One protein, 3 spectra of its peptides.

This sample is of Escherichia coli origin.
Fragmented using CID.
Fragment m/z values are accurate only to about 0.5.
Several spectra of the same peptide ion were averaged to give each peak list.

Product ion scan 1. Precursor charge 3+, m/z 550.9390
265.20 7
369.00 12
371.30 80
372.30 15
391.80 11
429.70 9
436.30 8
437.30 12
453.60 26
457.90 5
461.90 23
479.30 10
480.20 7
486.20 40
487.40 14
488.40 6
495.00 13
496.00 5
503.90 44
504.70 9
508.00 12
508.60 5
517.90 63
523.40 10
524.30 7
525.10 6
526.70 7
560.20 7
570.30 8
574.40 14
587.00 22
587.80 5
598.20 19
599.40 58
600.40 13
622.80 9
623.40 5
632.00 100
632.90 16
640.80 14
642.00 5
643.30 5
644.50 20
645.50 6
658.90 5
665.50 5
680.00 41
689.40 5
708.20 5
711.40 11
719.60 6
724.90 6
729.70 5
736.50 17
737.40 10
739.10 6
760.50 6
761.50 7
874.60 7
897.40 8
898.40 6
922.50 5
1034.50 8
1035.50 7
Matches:
  EYADHIWHIDPVR (near certain)
Peak assignments:
ion	m/z
a2	265.20
y6++	369.00
y3	371.30
y3 M+1	372.30
y9+++	391.80
y7++	461.90
b4	479.30
y4	486.20
y4 M+1	487.40
b8-H2O++ or y8++	517.90
b8++	526.70
b9-H2O++	574.40
y9++	587.00
b5-H2O	598.20
y5	599.40
y5 M+1	600.40
b10-H2O++	632.00
b10++	640.80
y10++	644.50
y11++	680.00
b11++	689.40
b6-H2O	711.40
y6	736.50
y6 M+1	737.40
b12++	739.10
y12++	761.50
b7-H2O	897.40
b7-H2O M+1	898.40
y7	922.50
b8-H2O	1034.50

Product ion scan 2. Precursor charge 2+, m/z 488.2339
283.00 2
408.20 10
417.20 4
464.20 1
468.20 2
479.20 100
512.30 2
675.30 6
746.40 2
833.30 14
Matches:
  AASAYYMAK (near certain)
Peak assignments:
ion	m/z
b4-H2O	283.00
y7-H2O++	408.20
y7++	417.20
b5	464.20
parent-H2O++	479.20
y4	512.30
y5	675.30
y6	746.40
y7	833.30

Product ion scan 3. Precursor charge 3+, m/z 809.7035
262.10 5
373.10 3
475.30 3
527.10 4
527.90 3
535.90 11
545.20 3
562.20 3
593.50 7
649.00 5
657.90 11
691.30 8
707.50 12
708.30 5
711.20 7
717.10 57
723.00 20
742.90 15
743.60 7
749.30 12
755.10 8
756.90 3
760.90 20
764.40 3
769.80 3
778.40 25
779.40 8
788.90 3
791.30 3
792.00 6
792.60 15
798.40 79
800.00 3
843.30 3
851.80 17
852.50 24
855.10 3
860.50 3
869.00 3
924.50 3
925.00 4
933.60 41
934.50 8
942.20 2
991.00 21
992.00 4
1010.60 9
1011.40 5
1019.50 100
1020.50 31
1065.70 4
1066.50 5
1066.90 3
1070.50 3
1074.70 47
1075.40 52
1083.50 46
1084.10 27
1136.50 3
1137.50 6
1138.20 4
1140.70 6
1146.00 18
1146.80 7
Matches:
  FNQGDYFAAVEDKNHSENVSR (near certain)
Peak assignments:
ion	m/z
y4	475.30
y9++	535.90
b5-NH3	545.20
b5	562.20
y10++	593.50
y11++	657.90
y6	691.30
y12++	707.50
y19+++ or b19+++	723.00
y13++	742.90
y20+++	760.90
y14++	778.40
y15++	851.80
b15++	869.00
y16++	933.60
y17++	991.00
y18-H2O++	1010.60
y18++	1019.50
y9	1070.50
b19-H2O++ or y19-H2O++	1074.70
y19++ or b19++	1083.50
y20++	1140.70

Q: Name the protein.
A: Glycogen phosphorylase (glgP, P0AC86).

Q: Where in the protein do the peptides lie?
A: FNQGDYFAAVEDKNHSENVSR (247-267), AASAYYMAK (591-599), EYADHIWHIDPVR (802-814).

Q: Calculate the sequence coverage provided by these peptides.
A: 43/815 residues (5%).